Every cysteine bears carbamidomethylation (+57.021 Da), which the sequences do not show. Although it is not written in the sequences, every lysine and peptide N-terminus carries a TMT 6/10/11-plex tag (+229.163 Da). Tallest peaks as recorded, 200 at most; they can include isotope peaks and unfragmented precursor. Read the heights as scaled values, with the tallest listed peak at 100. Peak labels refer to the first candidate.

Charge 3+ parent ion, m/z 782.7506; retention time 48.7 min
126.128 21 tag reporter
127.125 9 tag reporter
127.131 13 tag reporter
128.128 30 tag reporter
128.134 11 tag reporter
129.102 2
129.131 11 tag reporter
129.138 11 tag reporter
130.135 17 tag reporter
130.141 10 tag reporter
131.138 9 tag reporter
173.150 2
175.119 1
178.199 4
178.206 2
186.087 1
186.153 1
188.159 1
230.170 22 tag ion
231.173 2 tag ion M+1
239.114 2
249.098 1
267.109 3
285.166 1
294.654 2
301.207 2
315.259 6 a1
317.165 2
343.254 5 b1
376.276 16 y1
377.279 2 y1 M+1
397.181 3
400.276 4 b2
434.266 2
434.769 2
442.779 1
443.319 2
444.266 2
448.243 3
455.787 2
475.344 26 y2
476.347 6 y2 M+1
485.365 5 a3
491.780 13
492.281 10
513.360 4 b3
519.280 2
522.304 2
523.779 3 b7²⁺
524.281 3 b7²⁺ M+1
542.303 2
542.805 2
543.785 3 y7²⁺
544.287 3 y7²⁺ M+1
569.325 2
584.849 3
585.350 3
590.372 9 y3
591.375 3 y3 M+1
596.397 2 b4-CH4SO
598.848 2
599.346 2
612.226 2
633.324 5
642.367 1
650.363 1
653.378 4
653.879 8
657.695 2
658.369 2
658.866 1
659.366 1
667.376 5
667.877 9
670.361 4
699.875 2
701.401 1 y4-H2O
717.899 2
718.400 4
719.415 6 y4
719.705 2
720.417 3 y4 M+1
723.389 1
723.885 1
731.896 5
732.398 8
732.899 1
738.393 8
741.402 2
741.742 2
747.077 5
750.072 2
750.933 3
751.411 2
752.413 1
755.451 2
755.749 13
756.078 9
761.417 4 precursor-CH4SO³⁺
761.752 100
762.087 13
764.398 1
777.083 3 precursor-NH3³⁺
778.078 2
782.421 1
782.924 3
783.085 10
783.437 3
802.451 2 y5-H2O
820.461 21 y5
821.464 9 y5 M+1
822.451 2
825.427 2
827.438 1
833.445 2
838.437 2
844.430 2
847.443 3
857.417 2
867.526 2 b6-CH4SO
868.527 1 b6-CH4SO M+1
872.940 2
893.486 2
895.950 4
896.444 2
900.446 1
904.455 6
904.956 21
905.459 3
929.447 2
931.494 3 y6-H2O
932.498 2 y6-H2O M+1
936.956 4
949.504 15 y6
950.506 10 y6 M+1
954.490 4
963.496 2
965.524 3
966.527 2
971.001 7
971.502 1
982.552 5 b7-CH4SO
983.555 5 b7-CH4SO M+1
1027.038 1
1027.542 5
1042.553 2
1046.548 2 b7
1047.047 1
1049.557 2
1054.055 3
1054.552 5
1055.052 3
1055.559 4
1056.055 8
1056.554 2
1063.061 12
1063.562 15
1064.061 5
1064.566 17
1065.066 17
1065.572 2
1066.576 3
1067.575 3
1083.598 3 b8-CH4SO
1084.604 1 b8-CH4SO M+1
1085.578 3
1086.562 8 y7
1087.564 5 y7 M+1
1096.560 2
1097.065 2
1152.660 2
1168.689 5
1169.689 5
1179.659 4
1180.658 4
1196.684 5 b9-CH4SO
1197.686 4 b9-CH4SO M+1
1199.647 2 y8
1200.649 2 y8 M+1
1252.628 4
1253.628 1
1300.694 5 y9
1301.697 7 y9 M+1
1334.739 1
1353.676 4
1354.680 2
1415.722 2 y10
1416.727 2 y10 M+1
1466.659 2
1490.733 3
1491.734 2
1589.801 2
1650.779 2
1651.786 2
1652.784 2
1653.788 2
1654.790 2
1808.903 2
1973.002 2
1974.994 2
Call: LGLM[Oxidation]RDDTLHETEDVK (prob. 99%)
Elemental formula: C94[13C]8H170N24[15N]2O34S
Calculated monoisotopic mass: 2345.2303 Da
Error: -0.1 ppm
Matched intensity: 40%
Backbone bonds with an ion: 13 of 15
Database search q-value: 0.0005
Protein's organism: Mus musculus
Precursor neutral mass: 2345.230 Da
Residues the ladder does not order: M4-D6

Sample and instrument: Organism of origin: Mus musculus. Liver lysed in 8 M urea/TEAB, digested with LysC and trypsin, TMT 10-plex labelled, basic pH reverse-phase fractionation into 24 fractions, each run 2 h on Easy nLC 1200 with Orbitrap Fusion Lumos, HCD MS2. Conditions of this sample: run type: fraction series; material: liver; genotype: Hlcs floxed; time: 24 h fasted; tmt mix: eGFP-injected control and iCre-injected Hlcs liver knockout; fraction: 14. Peptides were produced with trypsin as the protease. How were the spectra acquired? On Orbitrap Fusion Lumos, using HCD.